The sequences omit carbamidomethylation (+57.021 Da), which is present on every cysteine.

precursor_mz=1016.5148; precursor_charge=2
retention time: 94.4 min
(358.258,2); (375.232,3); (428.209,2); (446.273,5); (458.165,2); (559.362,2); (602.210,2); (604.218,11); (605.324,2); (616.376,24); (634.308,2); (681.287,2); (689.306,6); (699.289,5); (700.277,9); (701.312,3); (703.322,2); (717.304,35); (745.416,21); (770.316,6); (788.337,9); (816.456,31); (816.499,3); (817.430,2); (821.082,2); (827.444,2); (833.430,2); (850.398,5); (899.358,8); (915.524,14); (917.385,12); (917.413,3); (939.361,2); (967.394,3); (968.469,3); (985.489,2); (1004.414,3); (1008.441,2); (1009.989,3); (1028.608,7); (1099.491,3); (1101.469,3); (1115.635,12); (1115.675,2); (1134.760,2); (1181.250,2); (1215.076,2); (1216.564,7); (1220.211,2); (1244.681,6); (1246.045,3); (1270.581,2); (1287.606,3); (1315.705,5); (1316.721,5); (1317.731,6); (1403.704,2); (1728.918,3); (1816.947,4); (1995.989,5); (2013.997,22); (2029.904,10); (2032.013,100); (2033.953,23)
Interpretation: DTSGENIAESLVAEGLATVR (confident)
PTMs: none
Formula: C84H142N24O34
Error: +1.5 ppm
Explained intensity: 68%
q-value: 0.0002
Neutral mass: 2031.015 Da
Labelled peaks: y3 (375.232), y4 (446.273), y5 (559.362), b6 (604.218), y6 (616.376), a7 (689.306), b7-18 (699.289), b7-17 (700.277), b7 (717.304), y7 (745.416), b8 (788.337), y8 (816.456), y16-18^2 (827.444), y9 (915.524), b9 (917.385), b10 (1004.414), y10 (1028.608), b11-18 (1099.491), y11 (1115.635), b12 (1216.564), y12 (1244.681), b13-17 (1270.581), b13 (1287.606), y13 (1315.705), y17 (1728.918), precursor (2032.013)

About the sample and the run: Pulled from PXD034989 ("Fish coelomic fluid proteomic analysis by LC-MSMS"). Protein cleavage by trypsin. The peptides were measured on timsTOF Pro.